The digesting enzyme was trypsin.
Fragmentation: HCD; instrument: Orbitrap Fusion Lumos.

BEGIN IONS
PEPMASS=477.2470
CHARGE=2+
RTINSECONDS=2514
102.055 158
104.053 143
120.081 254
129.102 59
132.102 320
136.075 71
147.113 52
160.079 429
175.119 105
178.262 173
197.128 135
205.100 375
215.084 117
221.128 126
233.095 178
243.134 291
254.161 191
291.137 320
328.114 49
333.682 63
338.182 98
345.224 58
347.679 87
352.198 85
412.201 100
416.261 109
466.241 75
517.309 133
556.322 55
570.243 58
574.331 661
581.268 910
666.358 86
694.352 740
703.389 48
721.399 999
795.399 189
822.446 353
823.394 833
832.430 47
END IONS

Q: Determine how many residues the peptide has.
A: Its length is 9 residues.

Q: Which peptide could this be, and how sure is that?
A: MTFGTAGLR (99%)

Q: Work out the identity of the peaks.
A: 104.053: immonium M, 120.081: immonium F, 175.119: y1, 205.100: a2, 215.084: b2-H2O, 233.095: b2, 345.224: y3, 352.198: y7-H2O++, 416.261: y4, 517.309: y5, 556.322: y6-H2O, 574.331: y6, 703.389: y7-H2O, 721.399: y7, 822.446: y8

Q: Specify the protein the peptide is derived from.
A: Glucose 1,6-bisphosphate synthase (PGM2L1, A0A2I3N9Q7, Papio anubis), residues 65 to 73.

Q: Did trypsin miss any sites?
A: No missed cleavages.